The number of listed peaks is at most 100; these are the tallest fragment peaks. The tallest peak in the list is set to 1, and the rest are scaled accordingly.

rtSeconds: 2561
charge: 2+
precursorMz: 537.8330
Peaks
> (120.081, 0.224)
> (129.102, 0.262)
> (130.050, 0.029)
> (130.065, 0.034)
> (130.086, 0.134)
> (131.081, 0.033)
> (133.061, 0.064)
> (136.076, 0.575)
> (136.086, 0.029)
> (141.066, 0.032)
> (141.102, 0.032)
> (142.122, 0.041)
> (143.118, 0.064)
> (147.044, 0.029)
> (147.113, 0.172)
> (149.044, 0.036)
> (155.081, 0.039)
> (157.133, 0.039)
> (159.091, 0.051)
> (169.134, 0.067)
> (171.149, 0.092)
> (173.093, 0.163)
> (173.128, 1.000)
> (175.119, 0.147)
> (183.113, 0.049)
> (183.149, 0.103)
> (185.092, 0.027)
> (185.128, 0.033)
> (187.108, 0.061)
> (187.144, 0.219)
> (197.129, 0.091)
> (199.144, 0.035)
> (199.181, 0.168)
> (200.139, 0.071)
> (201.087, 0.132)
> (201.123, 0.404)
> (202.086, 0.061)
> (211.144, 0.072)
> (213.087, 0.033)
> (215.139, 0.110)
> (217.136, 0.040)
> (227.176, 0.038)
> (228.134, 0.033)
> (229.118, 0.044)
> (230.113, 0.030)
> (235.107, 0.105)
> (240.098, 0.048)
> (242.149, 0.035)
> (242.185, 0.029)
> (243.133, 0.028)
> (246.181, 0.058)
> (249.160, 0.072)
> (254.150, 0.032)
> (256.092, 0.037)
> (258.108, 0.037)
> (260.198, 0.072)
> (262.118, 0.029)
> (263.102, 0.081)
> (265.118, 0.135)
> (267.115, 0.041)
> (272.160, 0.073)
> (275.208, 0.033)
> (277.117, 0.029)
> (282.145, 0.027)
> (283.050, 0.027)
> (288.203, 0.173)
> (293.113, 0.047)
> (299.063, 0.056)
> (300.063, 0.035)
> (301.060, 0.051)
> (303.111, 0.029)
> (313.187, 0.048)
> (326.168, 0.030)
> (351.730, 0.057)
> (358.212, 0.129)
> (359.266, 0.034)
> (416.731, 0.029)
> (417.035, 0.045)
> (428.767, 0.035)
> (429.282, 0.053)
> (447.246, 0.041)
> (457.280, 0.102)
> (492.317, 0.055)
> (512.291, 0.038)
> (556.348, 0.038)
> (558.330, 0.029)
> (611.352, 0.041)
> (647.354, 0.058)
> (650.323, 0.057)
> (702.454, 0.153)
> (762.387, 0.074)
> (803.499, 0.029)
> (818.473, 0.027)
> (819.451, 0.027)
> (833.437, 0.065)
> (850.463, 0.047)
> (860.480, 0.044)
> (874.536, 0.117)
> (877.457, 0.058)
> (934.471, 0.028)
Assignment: SLATPIFVVK
Confidence in the match: 99%
Mods: none
Elemental formula: C52H87N11O13
Calculated mass: 1073.6485 Da
Share of listed intensity explained: 38%
Backbone bonds with an ion: 6 of 9
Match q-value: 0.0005
Observed mass: 1073.651 Da
Fragment matches: {"a2": 173.13, "b2": 201.12, "y1-H2O": 129.10, "immonium F": 120.08, "y1": 147.11, "y6": 702.45, "y1-NH3": 130.09, "internal-PIF": 358.21, "y8": 874.54, "internal-PIFV": 457.28, "b3": 272.16, "y2": 246.18, "y6++": 351.73, "y4": 492.32, "b2-H2O": 183.11, "internal-PIFVV": 556.35, "y8-H2O++": 428.77, "b3-H2O": 254.15, "y7": 803.50}

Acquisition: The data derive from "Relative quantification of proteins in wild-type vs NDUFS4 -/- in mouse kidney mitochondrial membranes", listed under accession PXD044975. Species sampled: Mus musculus. Sample conditions: material: kidney mitochondrial membranes; genotype: wild type; health: healthy; time: age 4-5 weeks. Enzyme: trypsin. Fragmentation by HCD; spectra measured on Q Exactive HF.